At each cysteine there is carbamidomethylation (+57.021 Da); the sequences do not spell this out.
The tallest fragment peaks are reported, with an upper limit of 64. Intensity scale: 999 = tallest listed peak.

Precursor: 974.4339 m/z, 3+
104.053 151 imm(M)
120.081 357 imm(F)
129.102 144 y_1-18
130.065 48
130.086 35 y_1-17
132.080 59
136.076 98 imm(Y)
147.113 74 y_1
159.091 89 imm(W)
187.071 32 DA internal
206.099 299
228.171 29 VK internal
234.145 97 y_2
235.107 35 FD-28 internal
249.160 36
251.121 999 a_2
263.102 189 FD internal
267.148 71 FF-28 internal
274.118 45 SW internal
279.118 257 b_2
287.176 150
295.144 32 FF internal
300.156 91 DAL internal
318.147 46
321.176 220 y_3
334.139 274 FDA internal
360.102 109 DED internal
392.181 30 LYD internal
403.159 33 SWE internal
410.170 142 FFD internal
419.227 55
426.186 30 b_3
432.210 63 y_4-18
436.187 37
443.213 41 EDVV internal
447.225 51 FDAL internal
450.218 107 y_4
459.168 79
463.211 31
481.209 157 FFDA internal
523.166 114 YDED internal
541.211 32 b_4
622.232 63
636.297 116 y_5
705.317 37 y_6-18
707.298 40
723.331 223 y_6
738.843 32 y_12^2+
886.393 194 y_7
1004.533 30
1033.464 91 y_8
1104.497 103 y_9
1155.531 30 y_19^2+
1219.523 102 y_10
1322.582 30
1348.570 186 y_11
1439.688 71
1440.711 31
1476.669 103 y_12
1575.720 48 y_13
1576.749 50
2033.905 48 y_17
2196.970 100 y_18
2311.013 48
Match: MFFDALYDEDVVKEDAFYSWESSK
Reliability: high
Other possibilities: none
Molecular formula: C135H185N27O44S; Precursor error: +0.3 ppm; Bond coverage: 19 of 23; Order not shown by the fragments: M1-F2, D8-V11

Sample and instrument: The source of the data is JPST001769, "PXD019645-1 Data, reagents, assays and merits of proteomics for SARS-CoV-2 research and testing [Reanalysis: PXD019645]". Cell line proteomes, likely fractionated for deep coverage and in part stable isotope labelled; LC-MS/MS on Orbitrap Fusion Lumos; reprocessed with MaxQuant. Digestion: trypsin. Measurements were performed with Orbitrap Fusion Lumos as the instrument.